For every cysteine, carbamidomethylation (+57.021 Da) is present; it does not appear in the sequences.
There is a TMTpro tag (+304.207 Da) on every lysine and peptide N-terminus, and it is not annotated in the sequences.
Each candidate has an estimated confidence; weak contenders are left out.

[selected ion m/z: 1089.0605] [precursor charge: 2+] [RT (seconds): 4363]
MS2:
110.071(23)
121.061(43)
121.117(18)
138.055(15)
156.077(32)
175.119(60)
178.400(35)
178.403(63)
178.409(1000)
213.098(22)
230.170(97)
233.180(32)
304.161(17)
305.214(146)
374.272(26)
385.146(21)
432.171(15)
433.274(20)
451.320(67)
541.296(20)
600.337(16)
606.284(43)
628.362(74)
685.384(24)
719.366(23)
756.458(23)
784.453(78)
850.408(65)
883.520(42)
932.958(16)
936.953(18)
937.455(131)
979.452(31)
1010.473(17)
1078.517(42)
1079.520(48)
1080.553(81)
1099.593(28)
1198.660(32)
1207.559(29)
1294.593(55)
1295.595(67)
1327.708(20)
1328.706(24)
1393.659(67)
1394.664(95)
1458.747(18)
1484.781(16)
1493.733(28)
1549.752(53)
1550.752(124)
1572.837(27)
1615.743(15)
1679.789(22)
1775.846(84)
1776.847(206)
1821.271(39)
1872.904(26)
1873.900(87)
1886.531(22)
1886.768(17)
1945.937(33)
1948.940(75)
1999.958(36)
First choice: PPEGVVSEVEMLSSQER - 99%
Theoretical neutral mass: 2176.1006 Da | Bond coverage: 13 of 16 | Source protein: A-kinase anchor protein 12 (AKAP12, Q02952) | Species: Homo sapiens | Measured neutral mass: 2176.106 Da | Residues whose order the peaks leave open: P2-E3, S13-Q15
Matched peaks: y(1) = 175.119, y(2) = 304.161, intact tag = 305.214, a(1) = 374.272, int(SSQE) = 432.171, y(5) = 606.284, b(3) = 628.362, b(4) = 685.384, y(6) = 719.366, a(5) = 756.458, b(5) = 784.453, y(7) = 850.408, b(6) = 883.520, y(8) = 979.452, y(9) = 1078.517, y(9)+i = 1079.520, p-NH3(2+) = 1080.553, b(8) = 1099.593, b(9) = 1198.660, y(10) = 1207.559, y(11) = 1294.593, y(11)+i = 1295.595, b(10) = 1327.708, b(10)+i = 1328.706, y(12) = 1393.659, y(12)+i = 1394.664, b(11) = 1458.747, y(14) = 1549.752, y(16) = 1775.846

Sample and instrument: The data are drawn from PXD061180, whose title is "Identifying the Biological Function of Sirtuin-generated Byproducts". The sample was prepared from Homo sapiens. Sample conditions: strain: HCT116; material: cell lysate; extract: soluble fraction after 48-58 °C heat gradient; multiplexed treatments: water control, O-acetyl-ADP-ribose, ADP-ribose, nicotinamide, NAD, AMP (1 mM each). Enzyme: trypsin. Note that the data were acquired on Orbitrap Fusion Lumos with HCD fragmentation.